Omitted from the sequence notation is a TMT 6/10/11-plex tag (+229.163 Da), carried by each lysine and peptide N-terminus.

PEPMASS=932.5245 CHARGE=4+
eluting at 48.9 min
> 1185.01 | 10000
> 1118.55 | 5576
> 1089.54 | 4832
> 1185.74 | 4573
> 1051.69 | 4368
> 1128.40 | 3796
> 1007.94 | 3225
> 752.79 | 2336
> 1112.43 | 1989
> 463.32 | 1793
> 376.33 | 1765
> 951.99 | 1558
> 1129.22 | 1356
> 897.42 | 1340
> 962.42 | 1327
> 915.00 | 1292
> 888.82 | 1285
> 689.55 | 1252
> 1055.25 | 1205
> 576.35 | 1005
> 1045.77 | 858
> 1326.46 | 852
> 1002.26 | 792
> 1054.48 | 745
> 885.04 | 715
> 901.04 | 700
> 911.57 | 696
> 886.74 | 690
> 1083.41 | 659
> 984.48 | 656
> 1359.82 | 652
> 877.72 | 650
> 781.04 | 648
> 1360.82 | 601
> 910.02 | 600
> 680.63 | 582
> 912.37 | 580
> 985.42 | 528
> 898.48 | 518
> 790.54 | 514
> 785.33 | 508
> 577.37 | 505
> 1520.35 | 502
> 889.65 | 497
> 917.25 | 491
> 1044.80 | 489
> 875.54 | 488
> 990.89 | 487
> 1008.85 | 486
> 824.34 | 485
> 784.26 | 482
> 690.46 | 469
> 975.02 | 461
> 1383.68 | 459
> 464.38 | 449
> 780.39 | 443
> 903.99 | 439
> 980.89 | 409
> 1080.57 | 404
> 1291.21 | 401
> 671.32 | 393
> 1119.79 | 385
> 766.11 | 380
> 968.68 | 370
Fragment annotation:
y1 376.33
y2 463.32
y2 M+1 464.38
y3 576.35
y3 M+1 577.37
y4 689.55
y4 M+1 690.46
y6 875.54
b11 2+ 888.82
y7 or b12 2+ 962.42
b14-H2O 2+ 1045.77
b14 2+ 1054.48
b5 1089.54
b15 2+ 1128.40
b16 2+ 1185.01
b19 2+ 1326.46
y11 1359.82
y11 M+1 1360.82
Putative IDs:
1) LFKNQEDLLSEFGQFLPDANSSVLLSK (prob. 99%)
Mods: only the fixed ones; Elemental formula: C162[13C]12H275N36[15N]3O50; Calculated monoisotopic mass: 3726.0489 Da; Error: +5.4 ppm; From protein: Paired amphipathic helix protein Sin3a (SIN3A, Q96ST3); Species: Homo sapiens; Precursor neutral mass: 3726.069 Da; Order not fixed by the main ion series: L1-Q5, E6-E11, F12-Q14, P17-A19, N20-S21, S22-V23

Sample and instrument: The sample analysed here came from Homo sapiens. Proteolytic enzyme: trypsin. The mass spectrometer used was Orbitrap Fusion Lumos, with CID as the fragmentation method. Fragments were measured at unit resolution, so match them within 0.5 m/z.